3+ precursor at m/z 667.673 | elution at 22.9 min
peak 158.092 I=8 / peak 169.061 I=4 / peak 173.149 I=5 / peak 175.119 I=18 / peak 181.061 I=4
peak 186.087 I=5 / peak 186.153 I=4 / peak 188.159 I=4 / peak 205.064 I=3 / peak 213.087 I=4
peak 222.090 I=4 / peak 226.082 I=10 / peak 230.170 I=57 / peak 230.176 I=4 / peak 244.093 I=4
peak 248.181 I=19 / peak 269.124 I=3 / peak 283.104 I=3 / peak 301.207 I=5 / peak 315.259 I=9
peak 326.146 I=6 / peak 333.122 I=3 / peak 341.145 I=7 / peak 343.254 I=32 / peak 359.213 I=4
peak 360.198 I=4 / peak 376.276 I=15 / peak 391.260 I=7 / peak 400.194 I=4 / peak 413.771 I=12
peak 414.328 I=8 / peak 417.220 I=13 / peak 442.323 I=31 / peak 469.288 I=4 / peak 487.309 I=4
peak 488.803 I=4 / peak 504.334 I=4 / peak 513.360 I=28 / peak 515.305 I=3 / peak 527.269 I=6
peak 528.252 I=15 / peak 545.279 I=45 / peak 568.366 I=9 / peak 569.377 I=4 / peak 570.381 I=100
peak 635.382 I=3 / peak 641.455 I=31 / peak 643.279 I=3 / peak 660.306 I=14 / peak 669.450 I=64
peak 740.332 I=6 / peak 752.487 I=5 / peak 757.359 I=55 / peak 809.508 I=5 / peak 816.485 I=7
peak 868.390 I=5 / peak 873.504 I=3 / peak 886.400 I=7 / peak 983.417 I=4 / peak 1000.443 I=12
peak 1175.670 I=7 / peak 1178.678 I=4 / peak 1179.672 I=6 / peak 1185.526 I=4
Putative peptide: [TMT6plex]-LVAGVM[Oxidation]GQNEPDQGGQR
Conf.: 99%
Intensity explained: 80%
From protein: 3-hydroxyacyl-CoA dehydrogenase type-2 (Hsd17b10, O70351)
Residues: 131-147
Measured neutral mass: 1999.997 Da
Order taken from the database: G15-Q16
Interpreted peaks:
peak 158.092 I=8 y1-NH3 / peak 169.061 I=4 unknown / peak 173.149 I=5 unknown / peak 175.119 I=18 y1 / peak 181.061 I=4 unknown
peak 186.087 I=5 internal GQ / peak 186.153 I=4 unknown / peak 188.159 I=4 unknown / peak 205.064 I=3 internal M[Oxidation]G / peak 213.087 I=4 internal PD
peak 222.090 I=4 unknown / peak 226.082 I=10 internal NE-H2O / peak 230.170 I=57 tag ion / peak 230.176 I=4 unknown / peak 244.093 I=4 internal NE
peak 248.181 I=19 unknown / peak 269.124 I=3 unknown / peak 283.104 I=3 unknown / peak 301.207 I=5 unknown / peak 315.259 I=9 a1
peak 326.146 I=6 unknown / peak 333.122 I=3 internal M[Oxidation]GQ / peak 341.145 I=7 internal NEP / peak 343.254 I=32 b1 / peak 359.213 I=4 unknown
peak 360.198 I=4 y3 / peak 376.276 I=15 unknown / peak 391.260 I=7 unknown / peak 400.194 I=4 y4-NH3 / peak 413.771 I=12 unknown
peak 414.328 I=8 a2 / peak 417.220 I=13 y4 / peak 442.323 I=31 b2 / peak 469.288 I=4 unknown / peak 487.309 I=4 unknown
peak 488.803 I=4 unknown / peak 504.334 I=4 unknown / peak 513.360 I=28 b3 / peak 515.305 I=3 unknown / peak 527.269 I=6 unknown
peak 528.252 I=15 y5-NH3 / peak 545.279 I=45 y5 / peak 568.366 I=9 unknown / peak 569.377 I=4 unknown / peak 570.381 I=100 b4
peak 635.382 I=3 unknown / peak 641.455 I=31 a5 / peak 643.279 I=3 y6-NH3 / peak 660.306 I=14 y6 / peak 669.450 I=64 b5
peak 740.332 I=6 y7-NH3 / peak 752.487 I=5 b6-CH4SO / peak 757.359 I=55 y7 / peak 809.508 I=5 b7-CH4SO / peak 816.485 I=7 b6
peak 868.390 I=5 y8-H2O / peak 873.504 I=3 b7 / peak 886.400 I=7 y8 / peak 983.417 I=4 y9-NH3 / peak 1000.443 I=12 y9
peak 1175.670 I=7 unknown / peak 1178.678 I=4 unknown / peak 1179.672 I=6 unknown / peak 1185.526 I=4 y11

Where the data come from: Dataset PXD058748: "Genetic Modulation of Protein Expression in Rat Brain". The material is from Rattus norvegicus. Recorded for this sample: material: whole brain. Proteolytic enzyme: trypsin. Spectra were recorded on Orbitrap Fusion using HCD fragmentation.